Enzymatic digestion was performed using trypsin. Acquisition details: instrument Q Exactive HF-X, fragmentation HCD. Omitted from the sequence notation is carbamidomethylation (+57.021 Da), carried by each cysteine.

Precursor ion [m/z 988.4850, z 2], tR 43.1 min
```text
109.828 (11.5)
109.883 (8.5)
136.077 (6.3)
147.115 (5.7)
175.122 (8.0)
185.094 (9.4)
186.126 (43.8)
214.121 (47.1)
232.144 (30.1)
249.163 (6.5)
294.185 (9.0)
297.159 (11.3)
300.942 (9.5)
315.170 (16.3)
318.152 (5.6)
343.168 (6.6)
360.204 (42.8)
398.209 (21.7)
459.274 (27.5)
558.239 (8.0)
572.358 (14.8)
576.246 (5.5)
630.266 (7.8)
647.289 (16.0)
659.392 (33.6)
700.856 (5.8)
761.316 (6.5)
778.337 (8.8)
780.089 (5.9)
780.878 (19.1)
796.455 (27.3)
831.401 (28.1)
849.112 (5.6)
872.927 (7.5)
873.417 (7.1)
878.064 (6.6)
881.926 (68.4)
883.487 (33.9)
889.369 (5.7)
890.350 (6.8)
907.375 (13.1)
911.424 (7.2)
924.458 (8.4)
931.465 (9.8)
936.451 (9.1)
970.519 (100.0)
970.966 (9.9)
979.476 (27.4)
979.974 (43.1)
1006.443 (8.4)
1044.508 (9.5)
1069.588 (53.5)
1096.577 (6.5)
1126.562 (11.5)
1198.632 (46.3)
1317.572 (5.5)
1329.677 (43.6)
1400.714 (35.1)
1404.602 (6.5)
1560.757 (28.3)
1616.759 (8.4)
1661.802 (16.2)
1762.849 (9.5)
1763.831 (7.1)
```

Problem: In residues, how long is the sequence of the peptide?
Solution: Length: 18 residues.

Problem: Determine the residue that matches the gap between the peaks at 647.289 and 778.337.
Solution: Spacing 131.048 -> methionine (M), residue mass 131.040.

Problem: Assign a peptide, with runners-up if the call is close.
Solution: NVTTCAMEVSSHSLVQGR, confident

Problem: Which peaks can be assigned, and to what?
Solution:
ion	m/z
y9	970.519
y16(2+)	881.926
y10	1069.588
b2	214.121
y11	1198.632
a2	186.126
y12	1329.677
precursor-NH3(2+)	979.974
y3	360.204
y13	1400.714
y8	883.487
y6	659.392
y2	232.144
y14	1560.757
y15(2+)	831.401
y4	459.274
precursor-H2O(2+)	979.476
y7	796.455
b4-H2O	398.209
y14(2+)	780.878
b3	315.170
y15	1661.802
b6	647.289
y5	572.358
b8	907.375
b3-H2O	297.159
y17(2+)	931.465
y16	1762.849
b7	778.337
b9	1006.443
b15	1616.759
y1	175.122
b5-H2O	558.239
b6-NH3	630.266
y16-NH3(2+)	873.417
b8-NH3	890.350
b13	1404.602
y13(2+)	700.856
b8-H2O	889.369
b5	576.246
b12	1317.572